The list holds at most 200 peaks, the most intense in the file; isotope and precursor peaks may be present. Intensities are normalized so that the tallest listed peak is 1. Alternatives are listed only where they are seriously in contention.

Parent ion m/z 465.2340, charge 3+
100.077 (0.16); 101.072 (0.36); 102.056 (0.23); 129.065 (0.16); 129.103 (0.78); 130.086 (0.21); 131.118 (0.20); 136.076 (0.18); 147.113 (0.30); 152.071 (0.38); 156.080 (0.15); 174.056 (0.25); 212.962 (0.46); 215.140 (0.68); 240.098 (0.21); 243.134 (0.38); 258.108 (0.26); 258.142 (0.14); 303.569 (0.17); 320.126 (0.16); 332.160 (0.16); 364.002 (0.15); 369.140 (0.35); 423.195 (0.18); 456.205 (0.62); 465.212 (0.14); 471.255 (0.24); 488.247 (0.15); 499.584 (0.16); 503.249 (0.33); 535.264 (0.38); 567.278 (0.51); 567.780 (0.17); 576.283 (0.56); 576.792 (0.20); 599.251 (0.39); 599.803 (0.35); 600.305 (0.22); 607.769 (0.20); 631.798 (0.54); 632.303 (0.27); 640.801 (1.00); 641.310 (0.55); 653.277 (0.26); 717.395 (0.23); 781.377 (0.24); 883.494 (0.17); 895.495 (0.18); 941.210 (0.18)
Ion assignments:
101.072 → imm(Q)
102.056 → imm(E)
129.103 → y1-H2O
130.086 → y1-NH3
147.113 → y1
215.140 → a2
243.134 → b2
258.142 → y2-H2O
423.195 → y3
503.249 → y8-NH3(2+)
567.278 → y9-H2O(2+)
567.780 → y9-H2O(2+)+i
576.283 → y9(2+)
631.798 → y10-H2O(2+)
632.303 → y10-H2O(2+)+i
640.801 → y10(2+)
653.277 → y5
781.377 → y6
Best hit: LEEQLKETM(+15.99)EK [0.99]
Modifications: oxidation on M9
Chemical formula: C58H100N14O23S
Calculated monoisotopic mass: 1392.6806 Da
Precursor mass error: -0.3 ppm
Matched intensity: 48%
Protein: GrpE protein homolog 1, mitochondrial (GRPEL1, Q3SZC1)
Location: 67-77
Taxon: Bos taurus
Measured neutral mass: 1392.680 Da

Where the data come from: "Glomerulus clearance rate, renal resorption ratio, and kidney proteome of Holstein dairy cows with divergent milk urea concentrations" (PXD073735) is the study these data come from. organism=Bos taurus. The sample: strain: German Holstein; material: kidney cortex and medulla; medium: total mixed ration, 15% crude protein. The proteins had been digested by trypsin. Instrument of acquisition: Q Exactive HF.